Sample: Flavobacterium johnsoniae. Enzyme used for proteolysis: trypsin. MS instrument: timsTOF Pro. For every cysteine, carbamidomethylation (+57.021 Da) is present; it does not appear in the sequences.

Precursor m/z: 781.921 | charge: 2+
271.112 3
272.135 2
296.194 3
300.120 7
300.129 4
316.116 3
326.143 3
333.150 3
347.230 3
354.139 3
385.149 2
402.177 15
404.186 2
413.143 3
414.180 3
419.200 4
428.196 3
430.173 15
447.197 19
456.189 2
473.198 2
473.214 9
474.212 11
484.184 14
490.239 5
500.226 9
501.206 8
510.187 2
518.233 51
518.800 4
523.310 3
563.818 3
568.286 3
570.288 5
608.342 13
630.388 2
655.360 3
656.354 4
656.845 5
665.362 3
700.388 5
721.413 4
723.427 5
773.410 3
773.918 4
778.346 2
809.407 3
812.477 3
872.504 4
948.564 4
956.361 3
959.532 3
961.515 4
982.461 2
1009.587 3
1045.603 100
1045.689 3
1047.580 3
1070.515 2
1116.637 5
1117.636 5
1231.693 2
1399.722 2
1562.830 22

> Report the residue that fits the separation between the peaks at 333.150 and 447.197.
Gap of 114.047 observed, consistent with residue mass 114.043 for asparagine (N).

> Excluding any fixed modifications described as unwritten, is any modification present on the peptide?
None.

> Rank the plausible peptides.
FANNAPGGIINFISK
Match probability: 99%

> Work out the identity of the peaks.
- int(ANN), 300.129
- b(3), 333.150
- y(3), 347.230
- a(4), 419.200
- b(4)-NH3, 430.173
- b(4), 447.197
- a(5), 490.239
- b(5)-H2O, 500.226
- b(5)-NH3, 501.206
- b(5), 518.233
- y(10) 2+, 523.310
- y(5), 608.342
- y(6), 721.413
- p-NH3 2+, 773.410
- p-NH3 2+ isotope, 773.918
- y(9), 948.564
- y(10), 1045.603
- y(11), 1116.637
- y(11) isotope, 1117.636
- b(14)-NH3, 1399.722
- p, 1562.830

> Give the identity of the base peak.
The ion observed at m/z 1045.603 is y(10). It represents the last 10 residues (PGGIINFISK), charge 1+.